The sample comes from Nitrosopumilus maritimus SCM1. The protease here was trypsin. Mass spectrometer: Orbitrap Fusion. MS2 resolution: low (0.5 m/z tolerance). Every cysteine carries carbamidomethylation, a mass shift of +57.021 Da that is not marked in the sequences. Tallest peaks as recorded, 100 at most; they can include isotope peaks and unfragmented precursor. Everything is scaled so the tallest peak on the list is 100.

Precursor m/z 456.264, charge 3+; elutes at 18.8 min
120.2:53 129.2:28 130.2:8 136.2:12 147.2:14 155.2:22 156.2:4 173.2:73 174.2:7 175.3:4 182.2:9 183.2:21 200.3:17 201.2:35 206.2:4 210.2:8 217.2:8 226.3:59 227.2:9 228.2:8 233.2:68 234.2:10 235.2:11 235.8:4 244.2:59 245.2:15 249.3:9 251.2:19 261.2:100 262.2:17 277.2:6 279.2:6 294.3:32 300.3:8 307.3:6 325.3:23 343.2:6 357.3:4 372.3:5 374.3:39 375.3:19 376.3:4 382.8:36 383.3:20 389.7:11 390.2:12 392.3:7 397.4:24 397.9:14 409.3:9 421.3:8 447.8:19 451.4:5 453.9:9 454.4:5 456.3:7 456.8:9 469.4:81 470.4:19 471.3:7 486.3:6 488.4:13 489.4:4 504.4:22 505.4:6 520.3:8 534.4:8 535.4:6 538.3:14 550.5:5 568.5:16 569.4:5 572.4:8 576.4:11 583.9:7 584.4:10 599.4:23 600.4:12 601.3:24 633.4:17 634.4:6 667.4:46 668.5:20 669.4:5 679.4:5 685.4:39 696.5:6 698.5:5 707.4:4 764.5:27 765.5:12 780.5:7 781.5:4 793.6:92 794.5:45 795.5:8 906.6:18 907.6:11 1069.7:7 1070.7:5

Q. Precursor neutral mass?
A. First m/z − 1.00728, then × 3: 1365.770 Da.

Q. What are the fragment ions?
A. y1-H2O+ (129.2), Imm-Y (136.2), y1+ (147.2), a2+ (173.2), b2-H2O+ (183.2), b2+ (201.2), y2-H2O+ (226.3), y6+++ (233.2), y4++ (235.2), y2+ (244.2), y3+ (372.3), y7++ (397.4), y4-H2O+ (451.4), y8++ (453.9), y4+ (469.4), y4+ isotope (470.4), y5-H2O+ (550.5), y5+ (568.5), y5+ isotope (569.4), y10++ (583.9), y6+ (696.5), y7+ (793.6), y7+ isotope (794.5), y8+ (906.6), y8+ isotope (907.6), y9+ (1069.7), y9+ isotope (1070.7)

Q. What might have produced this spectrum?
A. AEPYLPQVPKPK
Posterior probability: 99%

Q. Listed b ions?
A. b2.

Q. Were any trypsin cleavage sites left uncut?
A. Missed cleavages: none.

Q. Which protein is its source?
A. Protein translocase subunit SecY (secY, A9A599), residues 17 to 28.

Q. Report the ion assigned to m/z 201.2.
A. The peak at m/z 201.2 is b2+: the first 2 residues (AE), charge 1+.